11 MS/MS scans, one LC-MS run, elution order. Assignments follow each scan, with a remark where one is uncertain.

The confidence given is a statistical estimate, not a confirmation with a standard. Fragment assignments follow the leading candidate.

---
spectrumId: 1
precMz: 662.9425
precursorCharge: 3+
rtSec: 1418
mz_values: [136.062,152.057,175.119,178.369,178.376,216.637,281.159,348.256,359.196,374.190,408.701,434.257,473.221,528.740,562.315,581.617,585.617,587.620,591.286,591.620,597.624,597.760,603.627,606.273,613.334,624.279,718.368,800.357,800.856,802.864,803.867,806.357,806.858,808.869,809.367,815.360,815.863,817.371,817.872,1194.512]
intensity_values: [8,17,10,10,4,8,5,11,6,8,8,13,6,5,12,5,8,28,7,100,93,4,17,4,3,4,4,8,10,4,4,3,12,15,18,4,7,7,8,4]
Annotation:
y1 +R	175.119
y3++ +TR	216.637
y4++ +E	281.159
y6++ +GE	374.190
b1 +(tmtpro)-E	434.257
b2 +Q	562.315
y7-H3PO4++	408.701
y8-H3PO4++	473.221
b4-H3PO4	718.368
Interpretation: (tmtpro)-EQS(ph)SQES(ph)GEETRR
Assignment confidence: about even
Runners-up: (tmtpro)-EQSS(ph)QES(ph)GEETRR [less likely]
Same sequence; the site is what is uncertain.

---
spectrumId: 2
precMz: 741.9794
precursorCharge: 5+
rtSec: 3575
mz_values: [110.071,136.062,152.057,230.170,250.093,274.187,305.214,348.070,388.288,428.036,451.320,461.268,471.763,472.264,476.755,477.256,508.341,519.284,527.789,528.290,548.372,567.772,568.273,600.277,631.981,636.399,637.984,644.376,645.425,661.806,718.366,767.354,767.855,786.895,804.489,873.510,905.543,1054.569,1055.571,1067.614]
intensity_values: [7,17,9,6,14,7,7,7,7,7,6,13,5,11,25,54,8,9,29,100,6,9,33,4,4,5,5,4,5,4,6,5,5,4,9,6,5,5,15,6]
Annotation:
y1 +K(tmtpro)	451.320
y2 +G	508.341
y3 +Q	636.399
y5 +PA	804.489
b9++	661.806
b12++ +GPG	767.354
b14+++ +HQ	600.277
y6-H3PO4	873.510
y8-H3PO4	1067.614
y13-H3PO4++	905.543
b2-H3PO4	461.268
b12-H3PO4++	718.366
b13-H3PO4++	786.895
immonium H	110.071
tag ion	305.214
b12++ 13C	767.855
Interpretation: (tmtpro)-SS(ph)PSNRPPDGPGHQPAAAK(tmtpro)PPS(ph)PAQGK(tmtpro)
Assignment confidence: more likely than not
Runners-up: (tmtpro)-S(ph)SPSNRPPDGPGHQPAAAK(tmtpro)PPS(ph)PAQGK(tmtpro) [less likely]; (tmtpro)-SSPS(ph)NRPPDGPGHQPAAAK(tmtpro)PPS(ph)PAQGK(tmtpro) [less likely]
Same sequence; the site is what is uncertain.

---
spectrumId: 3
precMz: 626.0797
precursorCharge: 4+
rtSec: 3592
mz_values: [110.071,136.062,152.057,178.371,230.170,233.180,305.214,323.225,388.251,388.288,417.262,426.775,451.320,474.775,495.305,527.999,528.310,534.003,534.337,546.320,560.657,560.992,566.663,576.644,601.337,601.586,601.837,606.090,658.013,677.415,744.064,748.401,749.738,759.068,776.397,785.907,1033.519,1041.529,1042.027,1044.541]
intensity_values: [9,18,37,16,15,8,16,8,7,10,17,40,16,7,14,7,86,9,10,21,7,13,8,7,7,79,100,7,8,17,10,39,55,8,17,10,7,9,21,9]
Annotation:
y1 +K(tmtpro)	451.320
y3 +PE	677.415
y4++ +R	417.262
y5++ +D	474.775
b2++ +(tmtpro)-K(tmtpro)D	426.775
b3++ +H	495.305
y10-H3PO4++	776.397
b8-H3PO4++	785.907
p-H3PO4++++	601.586
immonium H	110.071
tag ion	305.214
p-H3PO4++++ 13C	601.837
Interpretation: (tmtpro)-K(tmtpro)DHYAYS(ph)DRPEK(tmtpro)
Assignment confidence: highly likely
Modifications: a TMTpro tag on the N-terminus, a TMTpro tag on K1, phosphorylation on S7 and a TMTpro tag on K12
Error: -1.4 ppm
Order taken from the database: K1-D2, Y4-S7, P10-E11

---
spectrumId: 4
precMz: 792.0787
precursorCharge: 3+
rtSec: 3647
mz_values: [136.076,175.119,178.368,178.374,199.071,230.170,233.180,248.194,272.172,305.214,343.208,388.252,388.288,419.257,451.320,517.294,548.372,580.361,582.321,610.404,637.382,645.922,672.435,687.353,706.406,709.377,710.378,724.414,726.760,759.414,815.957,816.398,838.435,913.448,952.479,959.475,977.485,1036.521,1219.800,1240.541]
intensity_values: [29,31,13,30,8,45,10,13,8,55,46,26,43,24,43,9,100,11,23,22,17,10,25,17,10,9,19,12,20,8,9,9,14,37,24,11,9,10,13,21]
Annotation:
y1 +K(tmtpro)	451.320
y2 +P	548.372
y6	1219.800
y6++	610.404
y7++ +A	645.922
b2-H3PO4	517.294
p-H3PO4+++	759.414
int. PAAK(tmtpro)	672.435
tag ion	305.214
Interpretation: (tmtpro)-T(ph)ENS(ph)TSAPAAK(tmtpro)PK(tmtpro)
Assignment confidence: about even
Runners-up: (tmtpro)-T(ph)ENSTS(ph)APAAK(tmtpro)PK(tmtpro) [less likely]; (tmtpro)-T(ph)ENST(ph)SAPAAK(tmtpro)PK(tmtpro) [less likely]; (tmtpro)-TENS(ph)TS(ph)APAAK(tmtpro)PK(tmtpro) [less likely]
Same sequence; the site is what is uncertain.

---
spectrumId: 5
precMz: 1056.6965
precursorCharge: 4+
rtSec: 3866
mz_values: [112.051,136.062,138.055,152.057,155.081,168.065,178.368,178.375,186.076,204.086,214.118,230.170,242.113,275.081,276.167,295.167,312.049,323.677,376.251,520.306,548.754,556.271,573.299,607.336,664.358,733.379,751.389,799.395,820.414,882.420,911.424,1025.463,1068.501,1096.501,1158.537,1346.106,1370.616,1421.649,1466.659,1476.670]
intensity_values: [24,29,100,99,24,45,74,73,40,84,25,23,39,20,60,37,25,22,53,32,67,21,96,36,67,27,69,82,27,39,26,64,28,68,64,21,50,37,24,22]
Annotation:
y2 +TR	276.167
y5 +PAE	573.299
y7 +PE	799.395
y11	1158.537
y13 +PD	1370.616
b1 +(tmtpro)-A	376.251
b3 +SG	520.306
b4 +S	607.336
b5 +G	664.358
b6 +S	751.389
b7 +C(cam)	911.424
b8 +N	1025.463
b9 +A	1096.501
y5-NH3	556.271
y17-H3PO4++	882.420
b6-H2O	733.379
a9	1068.501
int. PG	155.081
int. PGS	242.113
int. C(cam)N	275.081
Interpretation: (tmtpro)-ASGSGSC(cam)NAPGSPEGSSQLC(cam)S(ph)PRAS(ph)PDASSNPEPAETR
Assignment confidence: about even
Runners-up: (tmtpro)-ASGSGSC(cam)NAPGS(ph)PEGSSQLC(cam)SPRAS(ph)PDASSNPEPAETR [less likely]; (tmtpro)-ASGSGSC(cam)NAPGSPEGSS(ph)QLC(cam)SPRAS(ph)PDASSNPEPAETR [less likely]; (tmtpro)-ASGSGSC(cam)NAPGSPEGS(ph)SQLC(cam)SPRAS(ph)PDASSNPEPAETR [less likely]
Same sequence; the site is what is uncertain.

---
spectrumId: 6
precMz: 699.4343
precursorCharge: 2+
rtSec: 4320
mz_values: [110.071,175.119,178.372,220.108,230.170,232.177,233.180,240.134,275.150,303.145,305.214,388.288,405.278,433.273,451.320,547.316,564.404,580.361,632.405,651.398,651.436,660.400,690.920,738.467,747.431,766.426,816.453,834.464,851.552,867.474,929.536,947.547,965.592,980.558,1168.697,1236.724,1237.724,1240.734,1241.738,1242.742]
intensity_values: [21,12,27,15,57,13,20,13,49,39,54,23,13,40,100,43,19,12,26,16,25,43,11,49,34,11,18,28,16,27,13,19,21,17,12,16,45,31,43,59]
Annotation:
y1 +K(tmtpro)	451.320
y2 +I	564.404
y3 +S	651.436
y4 +S	738.467
y5 +L	851.552
y6 +N	965.592
b1 +(tmtpro)-Q	433.273
b2 +N	547.316
b3 +L	660.400
b4 +S	747.431
b5 +S	834.464
b6 +I	947.547
b5-H2O	816.453
b6-H2O	929.536
a1	405.278
a3	632.405
p-NH3++	690.920
tag ion	305.214
Interpretation: (tmtpro)-QNLSSIK(tmtpro)
Assignment confidence: almost certain
Modifications: a TMTpro tag on the N-terminus and a TMTpro tag on K7
Error: +0.4 ppm
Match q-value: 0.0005
Order taken from the database: none

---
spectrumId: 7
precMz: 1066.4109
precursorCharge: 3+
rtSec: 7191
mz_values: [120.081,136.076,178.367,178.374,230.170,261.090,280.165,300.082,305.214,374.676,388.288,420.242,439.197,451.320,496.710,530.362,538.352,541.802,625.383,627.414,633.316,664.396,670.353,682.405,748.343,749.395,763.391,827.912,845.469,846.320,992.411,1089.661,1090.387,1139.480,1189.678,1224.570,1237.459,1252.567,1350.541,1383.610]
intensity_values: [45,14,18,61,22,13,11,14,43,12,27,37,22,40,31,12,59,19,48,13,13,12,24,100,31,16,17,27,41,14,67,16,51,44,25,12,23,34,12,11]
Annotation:
y1 +K(tmtpro)	451.320
y2 +S	538.352
y3 +S	625.383
y4 +G	682.405
y5 +Y	845.469
b1 +(tmtpro)-D	420.242
b5	846.320
b7 +ED	1090.387
b8 +F	1237.459
b9 +L	1350.541
y4-H2O	664.396
b4-H3PO4	633.316
b5-H3PO4	748.343
b7-H3PO4	992.411
b8-H3PO4	1139.480
b9-H3PO4	1252.567
b10-H3PO4	1383.610
int. ME	261.090
immonium F	120.081
immonium Y	136.076
tag ion	305.214
Interpretation: (tmtpro)-DSGS(ph)DEDFLMEDDDDS(ph)DYGSSK(tmtpro)
Assignment confidence: more likely than not
Runners-up: (tmtpro)-DS(ph)GSDEDFLMEDDDDS(ph)DYGSSK(tmtpro) [less likely]
Same sequence; the site is what is uncertain.

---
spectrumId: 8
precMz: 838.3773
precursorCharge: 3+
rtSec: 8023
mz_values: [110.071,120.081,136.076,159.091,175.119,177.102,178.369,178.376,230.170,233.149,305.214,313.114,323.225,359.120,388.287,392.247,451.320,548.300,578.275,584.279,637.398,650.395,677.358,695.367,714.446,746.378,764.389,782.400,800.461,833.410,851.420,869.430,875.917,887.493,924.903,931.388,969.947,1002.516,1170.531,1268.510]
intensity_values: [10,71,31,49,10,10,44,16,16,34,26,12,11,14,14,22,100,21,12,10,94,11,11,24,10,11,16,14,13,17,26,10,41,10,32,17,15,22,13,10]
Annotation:
y1 +K(tmtpro)	451.320
y2 +W	637.398
y3 +Y	800.461
y4 +S	887.493
y5 +D	1002.516
b1 +(tmtpro)-S	392.247
b8	1268.510
b3-H3PO4	548.300
b4-H3PO4	695.367
b5-H3PO4	782.400
b6-H3PO4	869.430
b8-H3PO4	1170.531
int. DDGA	359.120
immonium F	120.081
immonium Y	136.076
immonium W	159.091
tag ion	305.214
Interpretation: (tmtpro)-SSS(ph)FSSWDDGADSYWK(tmtpro)
Assignment confidence: about even
Runners-up: (tmtpro)-SS(ph)SFSSWDDGADSYWK(tmtpro) [less likely]; (tmtpro)-SSSFS(ph)SWDDGADSYWK(tmtpro) [less likely]
Same sequence; the site is what is uncertain.

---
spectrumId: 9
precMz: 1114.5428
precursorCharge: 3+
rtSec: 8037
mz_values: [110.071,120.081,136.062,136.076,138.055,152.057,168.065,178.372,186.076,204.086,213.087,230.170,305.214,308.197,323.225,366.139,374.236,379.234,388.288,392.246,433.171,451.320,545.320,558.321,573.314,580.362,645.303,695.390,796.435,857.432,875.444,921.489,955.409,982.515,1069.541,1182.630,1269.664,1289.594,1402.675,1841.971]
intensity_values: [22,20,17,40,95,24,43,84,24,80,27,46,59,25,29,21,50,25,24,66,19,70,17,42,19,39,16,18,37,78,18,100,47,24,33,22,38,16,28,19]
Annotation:
y1 +K(tmtpro)	451.320
y2 +E	580.362
y3 +D	695.390
y4 +T	796.435
y5 +W	982.515
y6 +S	1069.541
y7 +L	1182.630
y8 +S	1269.664
y14	1841.971
y14++	921.489
b1 +(tmtpro)-S	392.246
b6	955.409
b3-H3PO4	558.321
b6-H3PO4	857.432
b10-H3PO4	1289.594
b11-H3PO4	1402.675
int. DP	213.087
int. LPP	308.197
int. PPLA	379.234
int. PDYG	433.171
int. PPLAGH	573.314
immonium H	110.071
immonium Y	136.076
tag ion	305.214
Interpretation: (tmtpro)-SPS(ph)PSDPDYGLPPLAGHSLSWTDEK(tmtpro)
Assignment confidence: highly likely
Runners-up: (tmtpro)-S(ph)PSPSDPDYGLPPLAGHSLSWTDEK(tmtpro) [less likely]
Same sequence; the site is what is uncertain.
Modifications: a TMTpro tag on the N-terminus, phosphorylation on S3 and a TMTpro tag on K25
Error: -2.5 ppm
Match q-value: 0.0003
Order taken from the database: P2-D6, P7-L11, P12-H17

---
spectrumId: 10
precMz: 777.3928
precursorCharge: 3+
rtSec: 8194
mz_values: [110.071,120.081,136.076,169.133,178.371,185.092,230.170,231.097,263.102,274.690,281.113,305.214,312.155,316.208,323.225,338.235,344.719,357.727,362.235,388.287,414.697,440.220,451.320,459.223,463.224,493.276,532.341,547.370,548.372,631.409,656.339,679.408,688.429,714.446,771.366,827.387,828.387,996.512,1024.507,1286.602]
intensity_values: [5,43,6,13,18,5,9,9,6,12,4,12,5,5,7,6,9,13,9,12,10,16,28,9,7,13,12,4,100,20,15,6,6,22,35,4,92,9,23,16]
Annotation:
y1 +K(tmtpro)	451.320
y2 +P	548.372
y2++	274.690
b1 +(tmtpro)-G	362.235
b2 +M	493.276
b3 +Y	656.339
b4 +D	771.366
b5 +G	828.387
b7 +PV	1024.507
b9 +FD	1286.602
y3-H3PO4	631.409
y3-H3PO4++	316.208
a7	996.512
int. FD	263.102
int. PVFD	459.223
immonium F	120.081
immonium Y	136.076
tag ion	305.214
Interpretation: (tmtpro)-GMYDGPVFDLTTT(ph)PK(tmtpro)
Assignment confidence: almost certain
Modifications: a TMTpro tag on the N-terminus, phosphorylation on T13 and a TMTpro tag on K15
Error: +0.1 ppm
Order taken from the database: P6-V7, F8-D9, L10-T13

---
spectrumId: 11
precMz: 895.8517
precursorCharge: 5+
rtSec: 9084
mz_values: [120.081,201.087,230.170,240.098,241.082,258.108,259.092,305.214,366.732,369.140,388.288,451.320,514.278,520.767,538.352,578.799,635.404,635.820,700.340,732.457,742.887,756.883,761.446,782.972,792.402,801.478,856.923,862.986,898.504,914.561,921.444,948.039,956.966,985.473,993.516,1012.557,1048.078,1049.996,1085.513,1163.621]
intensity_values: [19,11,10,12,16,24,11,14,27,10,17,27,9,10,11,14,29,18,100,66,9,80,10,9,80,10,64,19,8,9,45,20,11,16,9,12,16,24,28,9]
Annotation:
y1 +K(tmtpro)	451.320
y2 +S	538.352
y3 +P	635.404
y4 +P	732.457
y4++	366.732
b4	761.446
b5 +H	898.504
b6++ +E	514.278
b7++ +E	578.799
b8++ +N	635.820
b9++ +E	700.340
b10++ +L	756.883
b11++ +A	792.402
b12++ +E	856.923
b13++ +E	921.444
b14++ +Q	985.473
b15++ +E	1049.996
b16++ +A	1085.513
y5-H3PO4	801.478
y6-H3PO4	914.561
y9-H3PO4++	782.972
y10-H3PO4++	862.986
y12-H3PO4++	948.039
y14-H3PO4++	1048.078
int. AE	201.087
int. EQ-H2O	240.098
int. EE-H2O	241.082
int. EQ	258.108
int. EE	259.092
tag ion	305.214
Interpretation: (tmtpro)-QLSQHEENELAEEQEALAEGLC(cam)SMK(tmtpro)LS(ph)PPSK(tmtpro)
Assignment confidence: almost certain
Modifications: a TMTpro tag on the N-terminus, carbamidomethylation on C22, a TMTpro tag on K25, phosphorylation on S27 and a TMTpro tag on K31
Error: +0.1 ppm
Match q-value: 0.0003
Order taken from the database: Q1-Q4, L17-S27

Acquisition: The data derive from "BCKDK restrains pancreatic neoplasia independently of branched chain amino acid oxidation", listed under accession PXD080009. The origin of the sample is Mus musculus. Mouse pancreas tissue from a KRAS G12D PanIN model was analysed to study the role of BCKDK and BCKDH complex loss in pancreatic neoplasia. Phosphopeptides were enriched and quantified with TMT 16-plex labelling. The sample: material: pancreas tissue; extract: phosphopeptide enrichment (Fe-NTA). Digestion protease: trypsin. Instrument: Orbitrap Fusion Lumos; fragmentation: HCD.